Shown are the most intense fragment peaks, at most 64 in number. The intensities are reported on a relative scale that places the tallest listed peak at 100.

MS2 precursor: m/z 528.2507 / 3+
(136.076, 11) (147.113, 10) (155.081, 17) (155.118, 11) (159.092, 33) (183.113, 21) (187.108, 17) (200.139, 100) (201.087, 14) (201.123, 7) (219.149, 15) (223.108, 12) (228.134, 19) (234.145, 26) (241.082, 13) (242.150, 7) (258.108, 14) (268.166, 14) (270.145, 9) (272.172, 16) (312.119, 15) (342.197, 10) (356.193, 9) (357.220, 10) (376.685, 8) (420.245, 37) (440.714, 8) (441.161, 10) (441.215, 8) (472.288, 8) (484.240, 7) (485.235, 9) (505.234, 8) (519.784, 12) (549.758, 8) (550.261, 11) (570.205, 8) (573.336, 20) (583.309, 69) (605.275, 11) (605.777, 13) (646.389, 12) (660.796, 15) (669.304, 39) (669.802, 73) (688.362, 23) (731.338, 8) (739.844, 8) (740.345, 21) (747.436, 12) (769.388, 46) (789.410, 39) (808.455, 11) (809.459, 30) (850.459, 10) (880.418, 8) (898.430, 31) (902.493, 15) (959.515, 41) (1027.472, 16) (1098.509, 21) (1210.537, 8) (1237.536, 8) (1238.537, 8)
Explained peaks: a2 (200.139), y10-NH3^2 (669.802), y4 (583.309), y5 (769.388), y10-H2O^2 (669.304), y3 (420.245), imm W (159.092), y6 (898.430), y2 (234.145), y8 (1098.509), b2 (228.134), y7 (1027.472), int. QE (258.108), int. EA (201.087), y9-H2O^2 13C (605.777), y9-H2O^2 (605.275), imm Y (136.076), y8^2 13C (550.261), y1 (147.113), b4 (485.235), b3 (356.193), y6-H2O^2 13C (441.215), y8^2 (549.758), y6-H2O (880.418), y5-NH3^2 (376.685), y7-H2O^2 (505.234), y6-H2O^2 (440.714), int. LQ (242.150)
Sequence: NLQEAEEWYK[Carboxymethyl]SK (prob. 0.75); alternatively other (prob. 0.25)

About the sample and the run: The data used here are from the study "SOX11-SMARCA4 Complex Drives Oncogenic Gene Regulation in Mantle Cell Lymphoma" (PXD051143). The sample comes from Homo sapiens. Sample details: strain: JVM2; material: nuclear protein extract; genotype: BioID2 only (control); treatment: doxycycline 0.1 ug/mL and biotin 50 uM; time: 24 h; extract: streptavidin pull-down of biotinylated proteins. Digestion was done with trypsin. The instrument was Orbitrap Fusion Lumos, and the fragmentation method was HCD.